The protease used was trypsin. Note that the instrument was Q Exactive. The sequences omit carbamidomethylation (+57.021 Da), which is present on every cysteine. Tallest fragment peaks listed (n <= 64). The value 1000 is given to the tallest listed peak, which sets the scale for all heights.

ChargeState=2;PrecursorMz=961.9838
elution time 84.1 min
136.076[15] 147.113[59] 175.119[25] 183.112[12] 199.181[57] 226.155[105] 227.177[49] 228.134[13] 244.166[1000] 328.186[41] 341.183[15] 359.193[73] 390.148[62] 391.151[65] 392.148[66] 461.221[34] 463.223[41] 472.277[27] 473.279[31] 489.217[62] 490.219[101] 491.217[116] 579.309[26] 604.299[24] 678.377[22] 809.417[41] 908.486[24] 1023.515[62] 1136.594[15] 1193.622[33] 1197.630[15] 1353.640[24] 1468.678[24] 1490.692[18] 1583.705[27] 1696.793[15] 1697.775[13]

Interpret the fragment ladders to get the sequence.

The precursor at m/z 961.9838 with charge 2+ has a neutral mass of 1921.953 Da.

y ions: C-terminus first, starting mass water plus a proton (19.018):
y1 175.119: +156.101 = R
y(n) 579.309: +404.190 = residues left unassigned
y(n) 678.377: +99.068 = V
y(n) 809.417: +131.040 = M
y(n) 908.486: +99.069 = V
y(n) 1023.515: +115.029 = D
y(n) 1136.594: +113.079 = L/I
y(n) 1193.622: +57.028 = G
y(n) 1353.640: +160.018 = C(+57.02)
y(n) 1468.678: +115.038 = D
y(n) 1583.705: +115.027 = D
y(n) 1696.793: +113.088 = L/I
Spacing between the final y ion and MH+: 226.17 = maybe L/I + L/I

So far the sequence reads [226.17 Da]LDDCGLDVMV[404.190 Da]R, with masses in place of the unread parts. Any L could be I.

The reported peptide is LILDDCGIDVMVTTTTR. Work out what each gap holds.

LI accounts for the 226.17 gap (calc. 226.168).
TTTT accounts for the 404.190 gap (calc. 404.191).
Peptide mass: 1921.949 Da (calculated).

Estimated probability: 99%
Fragment ions: y1 +R = 175.119, y5 = 579.309, y6 +V = 678.377, y7 +M = 809.417, y8 +V = 908.486, y9 +D = 1023.515, y10 +I = 1136.594, y11 +G = 1193.622, y12 +C = 1353.640, y13 +D = 1468.678, y14 +D = 1583.705, y15 +L = 1696.793, b2 +LI = 227.177, a2 = 199.181